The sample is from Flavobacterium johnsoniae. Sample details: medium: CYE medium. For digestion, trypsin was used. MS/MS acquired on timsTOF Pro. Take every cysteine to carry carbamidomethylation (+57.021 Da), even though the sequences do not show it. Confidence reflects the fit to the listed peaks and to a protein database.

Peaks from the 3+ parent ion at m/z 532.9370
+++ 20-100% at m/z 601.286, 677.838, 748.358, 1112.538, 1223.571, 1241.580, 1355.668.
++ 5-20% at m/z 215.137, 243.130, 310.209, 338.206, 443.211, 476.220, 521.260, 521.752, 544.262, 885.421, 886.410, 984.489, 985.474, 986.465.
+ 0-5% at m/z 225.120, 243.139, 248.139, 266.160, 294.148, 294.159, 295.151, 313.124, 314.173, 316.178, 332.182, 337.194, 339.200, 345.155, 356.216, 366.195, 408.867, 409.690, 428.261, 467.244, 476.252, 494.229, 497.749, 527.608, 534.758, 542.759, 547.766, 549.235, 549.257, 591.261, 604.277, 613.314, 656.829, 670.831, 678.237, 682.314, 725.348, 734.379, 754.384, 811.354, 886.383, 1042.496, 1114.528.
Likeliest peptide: ELLEAGVHFGHMTR (prob. 99%)
Mods: none
Elemental formula: C70H109N21O20S
Calculated monoisotopic mass: 1595.7878 Da
Backbone bonds with an ion: 10 of 13
Protein match: Small ribosomal subunit protein uS2 (rpsB, A5FJG9)
Taxon: Flavobacterium johnsoniae
Order not shown by the fragments: H11-R14
Fragment matches: 215.137 a2 | 225.120 b2-H2O | 243.130 b2 | 314.173 int LEA | 338.206 b3-H2O | 356.216 b3 | 443.211 y7++ | 467.244 b4-H2O | 521.260 y9++ | 544.262 y4 | 547.766 y10-H2O++ | 601.286 y5 | 613.314 b6 | 677.838 y12++ | 734.379 y13++ | 748.358 y6 | 885.421 y7 | 984.489 y8 | 1112.538 y10 | 1223.571 y11-H2O | 1241.580 y11